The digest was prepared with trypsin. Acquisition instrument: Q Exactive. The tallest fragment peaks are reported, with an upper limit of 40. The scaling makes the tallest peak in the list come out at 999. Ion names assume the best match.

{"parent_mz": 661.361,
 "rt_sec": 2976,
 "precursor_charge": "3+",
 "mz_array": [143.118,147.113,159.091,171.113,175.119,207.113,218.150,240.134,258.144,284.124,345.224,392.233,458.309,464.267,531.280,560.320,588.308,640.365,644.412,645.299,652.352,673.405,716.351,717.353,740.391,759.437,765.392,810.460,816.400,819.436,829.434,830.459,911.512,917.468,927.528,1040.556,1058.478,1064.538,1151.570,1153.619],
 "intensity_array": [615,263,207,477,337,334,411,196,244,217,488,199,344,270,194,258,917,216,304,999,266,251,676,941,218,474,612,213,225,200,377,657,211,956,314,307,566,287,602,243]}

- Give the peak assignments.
  147.113 y1, 218.150 y2, 560.320 y5, 673.405 y6, 810.460 y7, 911.512 y8, 1040.556 y9, 716.351 b6, 829.434 b7, 740.391 b13^2+, 652.352 b6-CH4SO, 159.091 imm W

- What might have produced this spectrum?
  RM[Oxidation]NIGQILETHLGWVAK, probability 0.99
Likely co-fragmented peptide: TLYHADELDPADSVAVLR (3+), giving 175.119 y1, 458.309 y4, 644.412 y6, 759.437 y7, 927.528 y9, 1058.478 b9